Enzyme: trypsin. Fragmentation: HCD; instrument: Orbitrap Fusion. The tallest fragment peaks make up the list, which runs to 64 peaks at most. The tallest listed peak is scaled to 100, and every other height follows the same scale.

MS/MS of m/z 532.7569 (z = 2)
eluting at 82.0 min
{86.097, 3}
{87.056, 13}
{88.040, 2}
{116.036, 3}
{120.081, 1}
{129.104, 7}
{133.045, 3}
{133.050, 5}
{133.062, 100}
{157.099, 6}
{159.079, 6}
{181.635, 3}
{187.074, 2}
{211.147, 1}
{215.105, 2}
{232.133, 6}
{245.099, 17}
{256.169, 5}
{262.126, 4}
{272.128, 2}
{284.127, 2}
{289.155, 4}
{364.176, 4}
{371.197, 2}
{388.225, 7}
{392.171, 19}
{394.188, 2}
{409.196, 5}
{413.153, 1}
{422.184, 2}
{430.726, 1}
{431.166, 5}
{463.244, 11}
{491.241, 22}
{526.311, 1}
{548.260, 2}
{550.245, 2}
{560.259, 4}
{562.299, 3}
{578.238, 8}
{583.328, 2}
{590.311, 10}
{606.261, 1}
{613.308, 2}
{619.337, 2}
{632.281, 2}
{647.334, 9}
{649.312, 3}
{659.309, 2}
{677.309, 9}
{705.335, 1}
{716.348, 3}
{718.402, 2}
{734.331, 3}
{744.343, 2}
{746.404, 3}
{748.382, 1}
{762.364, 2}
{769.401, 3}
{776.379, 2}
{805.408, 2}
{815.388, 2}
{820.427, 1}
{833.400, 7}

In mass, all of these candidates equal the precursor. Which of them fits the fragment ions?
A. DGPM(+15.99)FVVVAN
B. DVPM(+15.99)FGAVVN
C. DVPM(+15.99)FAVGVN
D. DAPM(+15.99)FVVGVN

Which one? D, DAPM(+15.99)FVVGVN.

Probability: 99%
Identified fragments: 87.056 -> imm N, 88.040 -> a1+, 116.036 -> y1-NH3+, 120.081 -> imm F, 129.104 -> internal-VG-CO, 133.062 -> y1+, 157.099 -> internal-VG, 159.079 -> a2+, 187.074 -> b2+, 215.105 -> y2-NH3+, 232.133 -> y2+, 245.099 -> internal-PM(+15.99), 256.169 -> internal-VVG, 272.128 -> y3-NH3+, 284.127 -> b3+, 289.155 -> y3+, 371.197 -> y4-NH3+, 388.225 -> y4+, 392.171 -> internal-PM(+15.99)F, 394.188 -> internal-M(+15.99)FV, 413.153 -> b4-H2O+, 431.166 -> b4+, 491.241 -> internal-PM(+15.99)FV, 550.245 -> a5+, 578.238 -> b5+, 590.311 -> internal-PM(+15.99)FVV, 613.308 -> b6-CH4SO+, 647.334 -> internal-PM(+15.99)FVVG, 649.312 -> a6+, 677.309 -> b6+, 748.382 -> a7+, 769.401 -> b8-CH4SO+, 776.379 -> b7+, 805.408 -> a8+, 815.388 -> b8-H2O+, 833.400 -> b8+